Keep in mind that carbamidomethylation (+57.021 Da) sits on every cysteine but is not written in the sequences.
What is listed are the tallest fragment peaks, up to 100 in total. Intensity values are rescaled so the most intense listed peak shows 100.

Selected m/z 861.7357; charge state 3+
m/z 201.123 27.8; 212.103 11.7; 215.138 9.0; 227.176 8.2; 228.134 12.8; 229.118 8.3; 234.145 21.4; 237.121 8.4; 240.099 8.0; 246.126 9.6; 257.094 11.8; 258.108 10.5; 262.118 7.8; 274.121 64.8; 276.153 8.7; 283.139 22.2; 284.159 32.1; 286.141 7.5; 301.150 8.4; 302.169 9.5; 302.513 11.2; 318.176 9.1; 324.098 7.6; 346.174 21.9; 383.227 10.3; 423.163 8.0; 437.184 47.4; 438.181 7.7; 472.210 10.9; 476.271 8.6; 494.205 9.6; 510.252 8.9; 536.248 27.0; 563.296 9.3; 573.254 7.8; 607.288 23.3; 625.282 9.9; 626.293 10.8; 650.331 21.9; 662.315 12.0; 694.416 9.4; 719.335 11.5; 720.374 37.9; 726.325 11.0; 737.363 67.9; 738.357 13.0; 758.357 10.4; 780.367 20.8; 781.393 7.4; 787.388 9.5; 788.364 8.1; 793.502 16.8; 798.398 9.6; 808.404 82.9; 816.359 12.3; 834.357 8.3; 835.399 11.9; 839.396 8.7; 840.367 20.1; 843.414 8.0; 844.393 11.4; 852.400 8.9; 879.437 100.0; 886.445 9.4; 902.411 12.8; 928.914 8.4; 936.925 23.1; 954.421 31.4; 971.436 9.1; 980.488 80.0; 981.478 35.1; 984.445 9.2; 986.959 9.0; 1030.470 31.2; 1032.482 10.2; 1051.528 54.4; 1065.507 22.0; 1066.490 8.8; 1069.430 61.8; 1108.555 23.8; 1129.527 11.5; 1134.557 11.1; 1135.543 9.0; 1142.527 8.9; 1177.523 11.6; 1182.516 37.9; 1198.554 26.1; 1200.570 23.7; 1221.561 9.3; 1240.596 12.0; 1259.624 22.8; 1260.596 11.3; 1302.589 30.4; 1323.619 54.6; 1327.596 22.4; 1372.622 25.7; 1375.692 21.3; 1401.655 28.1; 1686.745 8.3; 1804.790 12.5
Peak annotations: b3-H2O at 212.10, y2 at 234.15, b4-H2O at 283.14, b4 at 301.15, y4 at 510.25, y5 at 625.28, b8 at 780.37, y7 at 840.37, y15++ at 902.41, y8 at 954.42, b18-NH3++ at 971.44, y9 at 1069.43, y20++ at 1177.52, y10 at 1182.52, b12 at 1302.59, b13 at 1401.66
Peptide matches:
1. AASAWVGHPYFDVIDNSQDFESK	probable
Chemical formula: C117H163N29O38 | Calculated monoisotopic mass: 2582.1714 Da | Mass error: +5.4 ppm | Share of listed intensity explained: 18% | Cleavages seen: 11 of 22 | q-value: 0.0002 | From protein: NadR/Ttd14 AAA domain-containing protein (100116049, A0A7M7ILT0) | Protein's organism: Nasonia vitripennis | Order taken from the database: A1-S3, W5-H8, P9-D12, S17-Q18, F20-E21, S22-K23

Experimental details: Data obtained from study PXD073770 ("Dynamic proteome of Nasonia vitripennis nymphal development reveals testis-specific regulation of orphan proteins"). Sample organism: Nasonia vitripennis. The proteins were cleaved with trypsin. MS instrument: Q Exactive HF.